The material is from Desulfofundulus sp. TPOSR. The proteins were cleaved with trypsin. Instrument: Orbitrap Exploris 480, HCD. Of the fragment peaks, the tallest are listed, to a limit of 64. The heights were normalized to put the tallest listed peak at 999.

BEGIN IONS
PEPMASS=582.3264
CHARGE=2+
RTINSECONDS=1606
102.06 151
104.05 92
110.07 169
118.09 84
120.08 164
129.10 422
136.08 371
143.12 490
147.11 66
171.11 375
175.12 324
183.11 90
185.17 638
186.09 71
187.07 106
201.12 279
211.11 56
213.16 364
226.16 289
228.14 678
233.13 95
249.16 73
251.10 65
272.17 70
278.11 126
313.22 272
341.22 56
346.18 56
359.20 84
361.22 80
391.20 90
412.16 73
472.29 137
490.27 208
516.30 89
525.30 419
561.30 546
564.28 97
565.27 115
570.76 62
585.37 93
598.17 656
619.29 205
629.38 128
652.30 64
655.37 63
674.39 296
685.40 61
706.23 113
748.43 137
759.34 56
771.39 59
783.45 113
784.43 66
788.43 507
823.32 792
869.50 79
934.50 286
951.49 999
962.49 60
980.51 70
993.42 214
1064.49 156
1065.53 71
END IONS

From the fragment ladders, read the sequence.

Neutral precursor mass: 1162.638 Da, from m/z 582.3264 at charge 2+.

y ions in order from the C-terminus, measured from water plus a proton (19.018):
y1 175.12: +156.10 = R
y3 361.22: +186.10 = possibly S + V (order not shown)
y5 561.30: +200.08 = possibly A + E, or C + P (order not shown)
y7 788.43: +227.13 = possibly A + R, or L/I + N, or Q + V (order not shown)
y8 951.49: +163.06 = Y
Gap between the last y ion and the whole peptide (MH+): 212.16 = possibly L/I + V (order not shown)

Stepping through the b ions from the N-terminus, beginning from a proton (1.007):
b2 213.16: +212.15 = possibly L/I + V (order not shown)
b4 490.27: +277.11 = possibly N + Y (order not shown)
b6 674.39: +184.12 = possibly A + L/I (order not shown)

Between the cleavages of b 490.27 and y 788.43, by the precursor mass: 114.05 = N
Between the cleavages of b 490.27 and y 561.30, by the precursor mass: 113.08 = L/I
Between the cleavages of b 674.39 and y 561.30, by the precursor mass: 71.04 = A
Between the cleavages of b 674.39 and y 361.22, by the precursor mass: 129.04 = E

The steps fix [gap 212.15]YNLAE[gap 186.10]R, where a mass stands for residues that they leave open. L = Leu or Ile.

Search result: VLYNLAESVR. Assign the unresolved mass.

212.15 Da is VL, whose residues add up to 212.152.
186.10 Da is SV, whose residues add up to 186.100.
Calculated mass 1162.635 Da; observed 1162.638 Da.

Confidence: confident, 99%
Peak annotations: {"imm. E": 102.06, "imm. Y": 136.08, "y1": 175.12, "a2": 185.17, "b2": 213.16, "y3": 361.22, "LYN internal": 391.20, "b4": 490.27, "y5": 561.30, "b6": 674.39, "y7": 788.43, "y8": 951.49}